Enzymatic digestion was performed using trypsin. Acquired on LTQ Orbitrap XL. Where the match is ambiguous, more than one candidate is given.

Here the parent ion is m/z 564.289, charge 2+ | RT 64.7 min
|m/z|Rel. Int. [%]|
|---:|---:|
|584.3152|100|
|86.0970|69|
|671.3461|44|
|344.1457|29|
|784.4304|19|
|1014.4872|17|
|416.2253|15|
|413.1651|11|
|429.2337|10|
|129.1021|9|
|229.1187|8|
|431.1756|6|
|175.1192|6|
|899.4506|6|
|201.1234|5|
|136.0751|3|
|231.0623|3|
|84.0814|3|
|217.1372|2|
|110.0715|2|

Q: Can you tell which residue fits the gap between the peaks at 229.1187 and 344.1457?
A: The match is aspartate (D): gap 115.0270, residue mass 115.0269.

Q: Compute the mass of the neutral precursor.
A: M = (m/z − 1.00728) × 2 = 1126.563 Da.

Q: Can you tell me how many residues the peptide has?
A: 11 residues in total.

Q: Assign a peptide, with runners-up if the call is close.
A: LN[Deamidated]DLSPAPGSR
Est. probability: 0.99

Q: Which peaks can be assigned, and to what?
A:
y(1): 175.1192
y(4): 416.2253
y(6): 584.3152
y(7): 671.3461
y(8): 784.4304
y(9): 899.4506
y(10): 1014.4872
b(2): 229.1187
b(3): 344.1457
a(2): 201.1234
int. N[Deamidated]D: 231.0623
int. N[Deamidated]DLS: 431.1756
Imm-L/I: 86.0970

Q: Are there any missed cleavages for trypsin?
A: None were missed.

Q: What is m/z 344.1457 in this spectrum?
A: The peak at m/z 344.1457 is b(3): the first 3 residues (LND), charge 1+.

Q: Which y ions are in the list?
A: y1, y4, y6, y7, y8, y9 and y10.

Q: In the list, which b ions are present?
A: b2 and b3.